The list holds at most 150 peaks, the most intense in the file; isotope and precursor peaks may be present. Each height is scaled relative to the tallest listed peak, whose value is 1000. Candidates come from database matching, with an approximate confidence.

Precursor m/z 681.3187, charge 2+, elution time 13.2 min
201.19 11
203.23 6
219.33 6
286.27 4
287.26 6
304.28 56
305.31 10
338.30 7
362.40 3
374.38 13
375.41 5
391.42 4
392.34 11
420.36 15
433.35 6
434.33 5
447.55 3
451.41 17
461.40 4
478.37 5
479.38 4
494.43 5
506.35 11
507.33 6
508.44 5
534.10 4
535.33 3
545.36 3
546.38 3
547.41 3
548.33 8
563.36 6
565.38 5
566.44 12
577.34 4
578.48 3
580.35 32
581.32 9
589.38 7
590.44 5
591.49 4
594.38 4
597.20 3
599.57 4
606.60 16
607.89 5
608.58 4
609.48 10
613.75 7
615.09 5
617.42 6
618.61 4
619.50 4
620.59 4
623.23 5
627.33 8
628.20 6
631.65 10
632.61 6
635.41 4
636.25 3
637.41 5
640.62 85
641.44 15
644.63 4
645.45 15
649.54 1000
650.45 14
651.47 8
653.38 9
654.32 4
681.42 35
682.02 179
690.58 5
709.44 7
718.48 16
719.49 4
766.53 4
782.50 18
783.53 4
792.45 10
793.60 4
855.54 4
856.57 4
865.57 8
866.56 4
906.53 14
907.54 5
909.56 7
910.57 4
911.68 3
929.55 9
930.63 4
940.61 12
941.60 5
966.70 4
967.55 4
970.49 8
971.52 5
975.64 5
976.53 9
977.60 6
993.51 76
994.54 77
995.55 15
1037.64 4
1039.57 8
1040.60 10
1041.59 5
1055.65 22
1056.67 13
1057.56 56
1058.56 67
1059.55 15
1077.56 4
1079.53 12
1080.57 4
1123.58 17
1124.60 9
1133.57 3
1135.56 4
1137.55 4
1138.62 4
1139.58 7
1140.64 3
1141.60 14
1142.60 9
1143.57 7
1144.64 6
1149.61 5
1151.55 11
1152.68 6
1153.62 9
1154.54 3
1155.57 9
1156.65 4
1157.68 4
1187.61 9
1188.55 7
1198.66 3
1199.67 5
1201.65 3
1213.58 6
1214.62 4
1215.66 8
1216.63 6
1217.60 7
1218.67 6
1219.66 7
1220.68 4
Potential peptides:
1) [iTRAQ8plex]-SNM[Oxidation]EFEER [probable, 90%]
Calculated mass: 1360.6236 Da
Precursor mass error: -0.5 ppm
Explained intensity: 7%
Backbone bonds with an ion: 2 of 7
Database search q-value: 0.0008
Protein match: High mobility group protein 20A (Hmg20a, A0A8I6ATE6)
Location: 245-252
Neutral mass: 1360.623 Da
Matched peaks: y2 = 304.28, y4 = 580.35, b6 = 1058.56, y4 M+1 = 581.32, b6 M+1 = 1059.55

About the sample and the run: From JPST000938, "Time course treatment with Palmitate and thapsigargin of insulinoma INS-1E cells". Sample species: Rattus rattus. Experimental condition: material: INS-1E insulinoma cells; strain: INS-1E. The peptides come from proteins digested with trypsin. Measured on LTQ Orbitrap Velos (CID). Fragment masses are of low resolution, good to about 0.5 m/z.